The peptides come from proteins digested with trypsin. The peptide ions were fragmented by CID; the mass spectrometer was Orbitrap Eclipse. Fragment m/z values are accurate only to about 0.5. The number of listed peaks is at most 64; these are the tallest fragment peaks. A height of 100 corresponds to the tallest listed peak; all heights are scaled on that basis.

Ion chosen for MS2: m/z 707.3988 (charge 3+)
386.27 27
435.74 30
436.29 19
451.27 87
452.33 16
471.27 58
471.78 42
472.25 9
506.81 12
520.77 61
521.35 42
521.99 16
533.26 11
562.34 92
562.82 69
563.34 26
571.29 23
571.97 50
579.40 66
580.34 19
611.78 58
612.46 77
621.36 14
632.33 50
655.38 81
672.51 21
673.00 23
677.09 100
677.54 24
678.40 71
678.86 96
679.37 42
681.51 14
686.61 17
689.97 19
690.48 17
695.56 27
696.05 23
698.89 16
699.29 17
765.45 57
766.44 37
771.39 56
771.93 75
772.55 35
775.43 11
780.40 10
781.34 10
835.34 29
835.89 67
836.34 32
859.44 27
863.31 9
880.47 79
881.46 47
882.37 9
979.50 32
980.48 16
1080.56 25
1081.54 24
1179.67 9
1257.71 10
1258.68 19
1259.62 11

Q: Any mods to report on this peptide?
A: Yes. To report: a TMTpro tag on the N-terminus and a TMTpro tag on K14.

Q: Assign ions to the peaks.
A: 451.27 -> y1 +K(tmtpro), 579.40 -> y2 +Q, 765.45 -> y4 +GE, 880.47 -> y5 +D, 979.50 -> y6 +V, 1080.56 -> y7 +T, 1179.67 -> y8 +V, 859.44 -> y13²⁺, 533.26 -> b2 +(tmtpro)-VE, 386.27 -> b4²⁺ +TH, 435.74 -> b5²⁺ +V, 471.27 -> b6²⁺ +A, 520.77 -> b7²⁺ +V, 571.29 -> b8²⁺ +T, 621.36 -> b9²⁺ +V, 678.86 -> b10²⁺ +D, 835.89 -> b13²⁺ +GEQ, 690.48 -> y3-H2O, 562.34 -> b8-H2O²⁺ or y2-NH3, 771.39 -> b4 or b12²⁺, 452.33 -> y1 13C, 580.34 -> y2 13C, 766.44 -> y4 13C, 881.46 -> y5 13C, 980.48 -> y6 13C

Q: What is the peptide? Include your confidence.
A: (tmtpro)-VETHVAVTVDGEQK(tmtpro)
Estimated probability: 0.99